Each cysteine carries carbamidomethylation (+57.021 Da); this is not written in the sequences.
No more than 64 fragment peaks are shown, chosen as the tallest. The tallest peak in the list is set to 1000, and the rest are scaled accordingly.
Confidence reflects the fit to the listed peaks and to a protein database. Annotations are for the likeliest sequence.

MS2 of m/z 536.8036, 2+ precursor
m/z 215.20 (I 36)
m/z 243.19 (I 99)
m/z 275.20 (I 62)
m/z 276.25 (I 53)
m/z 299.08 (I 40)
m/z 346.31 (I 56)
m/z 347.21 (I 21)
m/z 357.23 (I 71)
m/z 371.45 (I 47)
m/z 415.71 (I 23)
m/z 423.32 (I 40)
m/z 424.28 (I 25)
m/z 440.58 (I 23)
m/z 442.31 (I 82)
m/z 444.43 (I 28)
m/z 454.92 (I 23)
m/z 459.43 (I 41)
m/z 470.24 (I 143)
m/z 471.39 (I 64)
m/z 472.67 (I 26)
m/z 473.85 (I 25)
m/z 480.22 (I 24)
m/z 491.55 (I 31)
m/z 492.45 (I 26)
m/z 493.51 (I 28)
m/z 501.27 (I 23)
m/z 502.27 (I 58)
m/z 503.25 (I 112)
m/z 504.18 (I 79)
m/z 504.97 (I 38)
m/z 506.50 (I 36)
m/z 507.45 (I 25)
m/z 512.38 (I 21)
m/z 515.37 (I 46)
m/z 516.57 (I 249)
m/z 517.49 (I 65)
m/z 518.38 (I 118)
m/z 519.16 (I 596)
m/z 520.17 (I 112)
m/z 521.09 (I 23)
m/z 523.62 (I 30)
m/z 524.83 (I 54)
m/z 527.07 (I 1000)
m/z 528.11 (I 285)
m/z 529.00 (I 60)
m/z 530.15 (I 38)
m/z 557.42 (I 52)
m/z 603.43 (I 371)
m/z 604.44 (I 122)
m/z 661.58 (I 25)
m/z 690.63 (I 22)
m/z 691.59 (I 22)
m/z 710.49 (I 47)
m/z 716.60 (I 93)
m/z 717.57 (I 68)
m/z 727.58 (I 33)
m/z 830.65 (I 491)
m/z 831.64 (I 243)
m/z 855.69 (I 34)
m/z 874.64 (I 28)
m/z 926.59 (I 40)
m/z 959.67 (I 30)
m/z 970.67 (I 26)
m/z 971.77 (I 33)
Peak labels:
a2: 215.20
b2: 243.19
y3: 346.31
b3: 357.23
a4 or y4-NH3: 442.31
y4: 459.43
b4: 470.24
y5: 516.57
y5 iso1: 517.49
b5: 557.42
y6: 603.43
y6 iso1: 604.44
b7-NH3: 710.49
y7: 716.60
b7: 727.58
y8: 830.65
y8 iso1: 831.64
b8: 855.69
b9: 926.59
y9: 959.67
Peptide candidates:
  IENLSGIQAK, probability 99%
Modifications: none | Formula: C46H81N13O16 | Monoisotopic mass: 1071.5924 Da | Error: +0.2 ppm | Share of listed intensity explained: 40% | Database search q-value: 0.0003 | Measured neutral mass: 1071.593 Da | Order not shown by the fragments: none

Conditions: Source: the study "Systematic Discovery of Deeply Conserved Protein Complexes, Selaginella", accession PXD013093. This one is from Selaginella moellendorffii. Experimental condition: run type: fraction series; material: green tissue; extract: native protein extract, size exclusion chromatography; fraction: SEC fraction 30. Digestion protease: trypsin. Instrument | Orbitrap Fusion Lumos. Fragments were measured at unit resolution, so match them within 0.5 m/z.